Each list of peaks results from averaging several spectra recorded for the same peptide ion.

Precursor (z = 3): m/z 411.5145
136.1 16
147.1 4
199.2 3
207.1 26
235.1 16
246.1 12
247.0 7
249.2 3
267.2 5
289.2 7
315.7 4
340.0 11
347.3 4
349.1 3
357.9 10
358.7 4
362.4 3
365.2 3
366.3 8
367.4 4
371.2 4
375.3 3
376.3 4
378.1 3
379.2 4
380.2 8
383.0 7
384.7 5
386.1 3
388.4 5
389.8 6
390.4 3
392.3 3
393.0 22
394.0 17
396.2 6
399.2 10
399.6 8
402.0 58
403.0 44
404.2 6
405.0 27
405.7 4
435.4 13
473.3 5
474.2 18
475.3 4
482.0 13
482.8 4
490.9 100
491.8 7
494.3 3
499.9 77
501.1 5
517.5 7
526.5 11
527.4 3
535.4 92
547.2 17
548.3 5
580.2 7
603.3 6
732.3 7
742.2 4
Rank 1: YAEHEEANNR, probability 99%
Chemical formula: C50H73N17O20 | Calculated mass: 1231.5218 Da | Protein's organism: Schizosaccharomyces pombe | Order not shown by the fragments: A7-N8, N9-R10
Assigned peaks: 136.1 is imm Y | 207.1 is a2 | 235.1 is b2 | 289.2 is y2 | 380.2 is b6^2+ | 435.4 is y7^2+ | 474.2 is y4 | 475.3 is y4 13C | 490.9 is y8-H2O^2+ | 499.9 is y8^2+ | 535.4 is y9^2+ | 603.3 is y5 | 732.3 is y6

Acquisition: Species sampled: Schizosaccharomyces pombe. Fragmented by CID. Fragment m/z values are accurate only to about 0.5.